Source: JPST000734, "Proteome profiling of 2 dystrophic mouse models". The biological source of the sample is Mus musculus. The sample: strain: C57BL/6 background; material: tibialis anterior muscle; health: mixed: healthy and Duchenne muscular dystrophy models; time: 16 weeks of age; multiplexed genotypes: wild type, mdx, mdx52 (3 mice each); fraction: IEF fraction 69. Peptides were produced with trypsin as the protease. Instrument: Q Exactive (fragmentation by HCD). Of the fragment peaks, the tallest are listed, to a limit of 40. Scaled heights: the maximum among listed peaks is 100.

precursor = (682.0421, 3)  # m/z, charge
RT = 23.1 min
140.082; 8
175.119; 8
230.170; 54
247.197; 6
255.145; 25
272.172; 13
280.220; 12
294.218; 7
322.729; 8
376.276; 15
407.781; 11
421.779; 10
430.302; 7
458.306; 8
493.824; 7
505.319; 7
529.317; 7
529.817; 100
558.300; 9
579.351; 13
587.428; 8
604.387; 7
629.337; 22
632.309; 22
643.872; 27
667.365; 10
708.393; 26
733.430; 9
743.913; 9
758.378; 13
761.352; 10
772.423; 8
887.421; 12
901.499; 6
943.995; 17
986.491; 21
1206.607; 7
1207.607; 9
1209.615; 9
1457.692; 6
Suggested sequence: [TMT6plex]-K[TMT6plex]GPTTDVEEAGQTPR
Est. probability: 99%
Calculated monoisotopic mass: 2043.1002 Da
Explained intensity: 67%
Cleavages seen: 11 of 14
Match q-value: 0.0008
Organism: Mus musculus
Precursor neutral mass: 2043.104 Da
Order not fixed by the main ion series: P3-T4, T5-D6, Q12-T13
Fragment ions: y1 (175.119), y2 (272.172), y5 (558.300), y6 (629.337), y7 (758.378), y8 (887.421), y9 (986.491), y14 (1457.692), b1 (587.428), b1^2+ (294.218), b2^2+ (322.729), b4^2+ (421.779), b6^2+ (529.817), b7^2+ (579.351), b8^2+ (643.872), b9^2+ (708.393), b10^2+ (743.913), b11^2+ (772.423), y2-NH3 (255.145), cleaved tag (230.170)